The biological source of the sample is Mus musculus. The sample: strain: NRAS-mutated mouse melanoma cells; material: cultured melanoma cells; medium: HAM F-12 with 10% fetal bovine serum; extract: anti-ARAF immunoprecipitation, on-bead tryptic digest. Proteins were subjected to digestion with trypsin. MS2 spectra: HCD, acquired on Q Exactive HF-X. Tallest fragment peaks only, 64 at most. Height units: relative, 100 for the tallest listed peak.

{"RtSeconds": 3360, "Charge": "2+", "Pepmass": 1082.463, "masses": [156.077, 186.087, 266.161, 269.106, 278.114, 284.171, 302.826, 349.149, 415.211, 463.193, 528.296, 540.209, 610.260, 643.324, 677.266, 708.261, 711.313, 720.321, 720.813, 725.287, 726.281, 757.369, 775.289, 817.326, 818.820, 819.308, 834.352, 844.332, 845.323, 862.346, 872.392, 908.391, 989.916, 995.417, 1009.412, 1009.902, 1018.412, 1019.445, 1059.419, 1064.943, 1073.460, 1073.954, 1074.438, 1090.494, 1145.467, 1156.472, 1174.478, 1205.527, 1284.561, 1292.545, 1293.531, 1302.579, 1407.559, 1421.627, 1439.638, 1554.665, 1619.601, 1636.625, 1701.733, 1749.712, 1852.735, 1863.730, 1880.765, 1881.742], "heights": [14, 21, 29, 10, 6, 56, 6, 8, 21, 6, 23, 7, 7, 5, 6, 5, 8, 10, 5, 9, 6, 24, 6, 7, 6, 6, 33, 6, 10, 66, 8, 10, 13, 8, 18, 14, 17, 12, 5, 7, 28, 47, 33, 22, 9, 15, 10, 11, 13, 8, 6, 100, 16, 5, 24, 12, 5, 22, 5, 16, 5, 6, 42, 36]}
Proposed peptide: GQYNFDHPDAFDNDLMHK - confident
PTMs: none | Elemental formula: C95H130N26O31S | Backbone bonds with an ion: 16 of 17 | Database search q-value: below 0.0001 | Protein: Uridine-cytidine kinase 1 (Uck1, P52623) | Protein positions: 82-99 | Protein's organism: Mus musculus | Precursor neutral mass: 2162.911 Da
Peak annotations: 186.09: b2 | 266.16: y2-18 | 269.11: internal-MH | 278.11: internal-YN | 284.17: y2 | 349.15: b3 | 415.21: y3 | 463.19: b4 | 528.30: y4 | 540.21: internal-YNFD | 610.26: b5 | 643.32: y5 | 708.26: b6-17 | 711.31: y12-18^2+ | 720.32: y12^2+ | 725.29: b6 | 757.37: y6 | 818.82: b14^2+ | 834.35: a7 | 844.33: b7-18 | 845.32: b7-17 | 862.35: b7 | 872.39: y7 | 908.39: y15^2+ | 989.92: y16^2+ | 1009.41: b17^2+ | 1073.46: parent-18^2+ | 1073.95: parent-17^2+ | 1090.49: y9 | 1145.47: b10 | 1205.53: y10 | 1284.56: y11-18 | 1302.58: y11 | 1407.56: b12 | 1421.63: y12-18 | 1439.64: y12 | 1554.67: y13 | 1619.60: b14-17 | 1636.63: b14 | 1701.73: y14 | 1749.71: b15 | 1863.73: b16-17 | 1880.77: b16